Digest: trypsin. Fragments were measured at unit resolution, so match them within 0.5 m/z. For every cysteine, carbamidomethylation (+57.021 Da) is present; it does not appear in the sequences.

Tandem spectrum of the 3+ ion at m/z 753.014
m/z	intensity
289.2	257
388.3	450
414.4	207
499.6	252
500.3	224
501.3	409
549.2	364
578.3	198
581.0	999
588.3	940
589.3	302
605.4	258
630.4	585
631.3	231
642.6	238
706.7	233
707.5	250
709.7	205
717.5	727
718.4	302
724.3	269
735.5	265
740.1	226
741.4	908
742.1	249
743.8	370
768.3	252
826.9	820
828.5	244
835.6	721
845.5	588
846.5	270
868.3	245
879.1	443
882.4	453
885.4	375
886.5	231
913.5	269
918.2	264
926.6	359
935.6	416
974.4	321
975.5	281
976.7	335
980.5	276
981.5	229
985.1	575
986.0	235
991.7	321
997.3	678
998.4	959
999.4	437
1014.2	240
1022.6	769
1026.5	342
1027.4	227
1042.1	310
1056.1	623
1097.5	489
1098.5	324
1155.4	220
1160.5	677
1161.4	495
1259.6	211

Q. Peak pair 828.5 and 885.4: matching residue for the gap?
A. Between the peaks lies a gap of 56.9, matching glycine (G), for which the residue mass is 57.0.

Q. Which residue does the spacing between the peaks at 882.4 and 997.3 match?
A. The peaks are 114.9 apart, matching aspartate (D) with residue mass 115.0.

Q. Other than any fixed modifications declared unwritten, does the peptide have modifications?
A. No modifications to list.

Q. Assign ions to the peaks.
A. {"y5": 605.4, "y6": 768.3, "y7": 882.4, "y8": 997.3, "y9": 1160.5, "y10": 1259.6, "y10++": 630.4, "y18++": 1022.6, "b7": 741.4, "b8": 828.5, "b9": 885.4, "b10": 998.4, "b11": 1097.5, "b11++": 549.2, "b15++": 826.9, "b18++": 991.7, "b19++": 1056.1, "b7-NH3": 724.3, "b9-NH3": 868.3, "b10++ or y8++": 499.6, "b10-H2O or y8-NH3": 980.5, "b9 13C": 886.5, "b10 13C": 999.4, "b11 13C": 1098.5, "y9 13C": 1161.4}

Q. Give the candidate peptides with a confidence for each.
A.
#1 NVNGQDISGIVYDNYDDVEK (almost certain)

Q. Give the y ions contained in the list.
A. y5, y6, y7, y8, y9, y10 and y18.

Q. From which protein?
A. Chloride intracellular channel protein 4 (A0A7L7T088), residues 92 to 111 (other genes whose proteins hold it: 1).

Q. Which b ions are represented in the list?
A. b7, b8, b9, b10, b11, b15, b18 and b19.

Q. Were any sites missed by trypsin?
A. There are none.